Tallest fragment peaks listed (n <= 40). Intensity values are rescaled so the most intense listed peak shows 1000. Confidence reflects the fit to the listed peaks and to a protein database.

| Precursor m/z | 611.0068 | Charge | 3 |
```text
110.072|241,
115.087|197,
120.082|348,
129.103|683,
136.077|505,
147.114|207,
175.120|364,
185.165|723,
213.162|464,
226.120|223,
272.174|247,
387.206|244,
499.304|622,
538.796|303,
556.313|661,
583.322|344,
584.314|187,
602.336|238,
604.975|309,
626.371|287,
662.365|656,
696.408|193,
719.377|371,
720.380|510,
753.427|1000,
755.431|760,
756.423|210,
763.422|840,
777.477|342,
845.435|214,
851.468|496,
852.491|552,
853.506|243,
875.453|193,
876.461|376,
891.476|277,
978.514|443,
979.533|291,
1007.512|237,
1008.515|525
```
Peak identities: {"y1 +K": 147.114, "y8": 851.468, "y9 +Q": 979.533, "y10(2+) +P": 538.796, "b6": 755.431, "b7 +P": 852.491, "y1-H2O": 129.103, "imm Y": 136.077}
First choice: RLLGWEPQYAGKDGLK [90%]
Mods: none
Calculated mass: 1829.9788 Da
Mass error: +10.8 ppm
Explained intensity: 24%
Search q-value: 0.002
Taxon: Acididesulfobacillus acetoxydans
Looks chimeric with: TREPVLGVSQTYLNPR/3 at m/z 610.67, with y1 175.120, y2 272.174, y4 499.304, b5 583.322, y5 662.365, b6 696.408, y6 763.422, y7 891.476, y8 978.514

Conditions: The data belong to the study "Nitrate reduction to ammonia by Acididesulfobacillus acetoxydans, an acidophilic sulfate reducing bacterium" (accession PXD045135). Species of origin: Acididesulfobacillus acetoxydans. Experimental condition: strain: DSM 29876; material: cells; medium: anoxic basal medium with glycerol and yeast extract; time: mid-exponential phase; treatment: nitrate as electron acceptor (20 mM nitrate). Protease: trypsin. Fragmentation was carried out by HCD, with Orbitrap Exploris 480 as the instrument.